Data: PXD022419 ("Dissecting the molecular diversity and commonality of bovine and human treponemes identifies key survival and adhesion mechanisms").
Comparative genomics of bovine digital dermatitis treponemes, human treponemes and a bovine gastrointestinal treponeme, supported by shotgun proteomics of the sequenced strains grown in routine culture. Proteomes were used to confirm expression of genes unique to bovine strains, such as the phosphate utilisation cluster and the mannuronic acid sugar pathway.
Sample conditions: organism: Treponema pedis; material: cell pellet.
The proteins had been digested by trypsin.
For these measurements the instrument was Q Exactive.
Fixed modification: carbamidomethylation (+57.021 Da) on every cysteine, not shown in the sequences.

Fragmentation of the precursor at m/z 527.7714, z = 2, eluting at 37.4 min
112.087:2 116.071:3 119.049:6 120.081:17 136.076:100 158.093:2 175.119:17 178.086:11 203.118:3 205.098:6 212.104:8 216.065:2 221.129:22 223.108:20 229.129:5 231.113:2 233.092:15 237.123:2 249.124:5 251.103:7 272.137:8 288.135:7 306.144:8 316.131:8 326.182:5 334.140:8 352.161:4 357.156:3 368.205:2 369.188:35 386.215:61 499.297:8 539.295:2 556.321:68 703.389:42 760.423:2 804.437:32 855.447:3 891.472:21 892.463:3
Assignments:
- 175.119: y(1) +R
- 386.215: y(3) +PN
- 499.297: y(4) +I
- 556.321: y(5) +G
- 703.389: y(6) +F
- 804.437: y(7) +T
- 891.472: y(8) +S
- 251.103: b(2) +YS
- 158.093: y(1)-17
- 272.137: y(2)-17
- 368.205: y(3)-18
- 369.188: y(3)-17
- 539.295: y(5)-17
- 233.092: b(2)-18
- 334.140: b(3)-18
- 223.108: a(2)
- 205.098: int(FG)
- 212.104: int(PN)
- 221.129: int(TF-28)
- 231.113: int(TF-18)
- 249.124: int(TF)
- 288.135: int(TFG-18)
- 306.144: int(TFG)
- 112.087: Imm-R-17
- 120.081: Imm-F
- 136.076: Imm-Y
Top candidate: YSTFGIPNR [99%]
Calculated mass: 1053.5243 Da
Share of listed intensity explained: 90%
Backbone bonds with an ion: 7 of 8
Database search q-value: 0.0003
Protein match: Iron-containing alcohol dehydrogenase (TPE_0336, S5ZJU8)
Order not fixed by the main ion series: P7-N8